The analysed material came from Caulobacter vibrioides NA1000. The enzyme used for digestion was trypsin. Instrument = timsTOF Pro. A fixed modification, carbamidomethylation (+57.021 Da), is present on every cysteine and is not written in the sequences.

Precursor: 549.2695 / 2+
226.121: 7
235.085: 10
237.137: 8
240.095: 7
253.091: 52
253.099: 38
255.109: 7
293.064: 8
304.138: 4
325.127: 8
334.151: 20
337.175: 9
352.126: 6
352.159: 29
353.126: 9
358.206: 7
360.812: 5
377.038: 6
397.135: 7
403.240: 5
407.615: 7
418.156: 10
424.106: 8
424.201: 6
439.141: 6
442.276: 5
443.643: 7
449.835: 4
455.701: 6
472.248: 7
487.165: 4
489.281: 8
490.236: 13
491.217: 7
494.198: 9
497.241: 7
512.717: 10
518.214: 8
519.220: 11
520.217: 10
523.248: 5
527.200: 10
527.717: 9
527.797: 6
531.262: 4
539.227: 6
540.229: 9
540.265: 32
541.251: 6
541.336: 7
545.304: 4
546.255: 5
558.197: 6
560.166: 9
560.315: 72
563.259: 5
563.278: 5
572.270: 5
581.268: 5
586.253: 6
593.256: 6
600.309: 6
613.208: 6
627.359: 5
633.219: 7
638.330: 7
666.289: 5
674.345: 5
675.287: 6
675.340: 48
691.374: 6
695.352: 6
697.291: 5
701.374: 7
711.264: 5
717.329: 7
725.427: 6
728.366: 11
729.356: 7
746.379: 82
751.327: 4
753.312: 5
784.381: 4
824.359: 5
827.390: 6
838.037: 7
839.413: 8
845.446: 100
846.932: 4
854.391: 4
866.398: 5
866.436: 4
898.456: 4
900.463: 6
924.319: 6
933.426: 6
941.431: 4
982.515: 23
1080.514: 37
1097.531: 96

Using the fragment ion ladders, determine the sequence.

At charge 2+, a precursor m/z of 549.2695 gives a neutral mass of 1096.524 Da.

y ladder as read from the C-terminus, with water plus a proton (19.018) as the base:
y? 489.281: +470.263 = an unassigned stretch
y? 560.315: +71.034 = A
y? 675.340: +115.025 = D
y? 746.379: +71.039 = A
y? 845.446: +99.067 = V
y? 982.515: +137.069 = H
MH+ exceeds the last y ion by 115.02, corresponding to D

Take a proton (1.007) as the start and read the b series from the N-terminus:
b2 253.091: +252.084 = maybe D + H; order not shown
b3 352.159: +99.068 = V
b? 666.289: +314.130 = maybe Q + W; order not shown
b? 753.312: +87.023 = S
Spacing between the final b ion and MH+ minus water: 326.21 = an unassigned stretch

Joining the ladders at b 666.289 and y 489.281: 57.03 = G

Putting the steps together: DHVADAGS[326.21]. This is not a full sequence.

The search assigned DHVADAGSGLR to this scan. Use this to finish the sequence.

Gap 326.21 -> GLR (326.207)
Whole peptide: calculated 1096.526 Da, measured 1096.524.

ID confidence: 0.99
What each peak is:
* 235.085 = b2-H2O
* 253.091 = b2
* 334.151 = b3-H2O
* 352.159 = b3
* 472.248 = y5-NH3
* 489.281 = y5
* 520.217 = b5-H2O
* 540.265 = prec-H2O++
* 560.315 = y6
* 666.289 = b7
* 675.340 = y7
* 728.366 = y8-H2O
* 729.356 = y8-NH3
* 746.379 = y8
* 753.312 = b8
* 845.446 = y9
* 982.515 = y10
* 1097.531 = prec